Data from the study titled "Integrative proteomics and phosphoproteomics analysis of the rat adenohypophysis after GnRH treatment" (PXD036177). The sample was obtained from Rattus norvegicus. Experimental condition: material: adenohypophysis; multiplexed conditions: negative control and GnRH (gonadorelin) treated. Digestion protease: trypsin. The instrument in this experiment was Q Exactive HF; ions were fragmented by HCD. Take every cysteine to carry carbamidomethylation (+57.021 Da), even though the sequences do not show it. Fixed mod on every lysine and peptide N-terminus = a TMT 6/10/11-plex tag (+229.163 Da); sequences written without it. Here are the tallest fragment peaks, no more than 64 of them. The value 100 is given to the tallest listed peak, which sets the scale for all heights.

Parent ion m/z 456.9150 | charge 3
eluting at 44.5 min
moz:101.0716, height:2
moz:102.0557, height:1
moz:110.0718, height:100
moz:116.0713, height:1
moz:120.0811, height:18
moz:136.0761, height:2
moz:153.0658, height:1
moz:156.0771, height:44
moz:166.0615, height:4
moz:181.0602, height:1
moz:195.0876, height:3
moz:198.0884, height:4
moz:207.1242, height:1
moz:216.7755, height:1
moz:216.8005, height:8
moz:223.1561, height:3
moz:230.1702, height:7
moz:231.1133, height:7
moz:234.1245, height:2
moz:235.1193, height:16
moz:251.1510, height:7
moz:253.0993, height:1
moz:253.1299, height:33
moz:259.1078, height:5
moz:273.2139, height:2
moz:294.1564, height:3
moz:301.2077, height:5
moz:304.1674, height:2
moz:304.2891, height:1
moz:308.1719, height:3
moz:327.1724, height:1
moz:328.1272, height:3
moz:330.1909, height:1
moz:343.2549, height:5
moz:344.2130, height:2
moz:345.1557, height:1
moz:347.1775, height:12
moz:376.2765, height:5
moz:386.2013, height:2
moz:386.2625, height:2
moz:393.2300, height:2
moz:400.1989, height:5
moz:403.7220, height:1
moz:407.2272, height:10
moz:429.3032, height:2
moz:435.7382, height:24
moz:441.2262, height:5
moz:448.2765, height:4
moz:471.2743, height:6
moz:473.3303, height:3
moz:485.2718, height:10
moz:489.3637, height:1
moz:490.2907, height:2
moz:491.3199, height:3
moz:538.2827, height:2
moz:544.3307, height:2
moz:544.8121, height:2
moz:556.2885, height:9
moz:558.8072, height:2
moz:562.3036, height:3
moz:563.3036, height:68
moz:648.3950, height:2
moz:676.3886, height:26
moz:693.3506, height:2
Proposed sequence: AFDLHGVFPH [secure]
PTMs: only the fixed ones
Theoretical neutral mass: 1367.7189 Da
Precursor mass error: +3.1 ppm
Matched intensity: 82%
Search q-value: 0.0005
Specificity: one end was not made by the enzyme
Order taken from the database: none
Assignments: y1 156.0771; y2 253.1299; y3 400.1989; y5 556.2885; y6 693.3506; y6²⁺ 347.1775; y7²⁺ 403.7220; b1 301.2077; b2 448.2765; b3 563.3036; b4 676.3886; b5²⁺ 407.2272; b6²⁺ 435.7382; b7²⁺ 485.2718; b8²⁺ 558.8072; y2-H2O 235.1193; a1 273.2139; a4 648.3950; HG internal 195.0876; LH-CO internal 223.1561; LH internal 251.1510; HGV internal 294.1564; GVF internal 304.1674; LHG internal 308.1719; HGVF internal 441.2262; Imm-H 110.0718; Imm-F 120.0811; intact tag 230.1702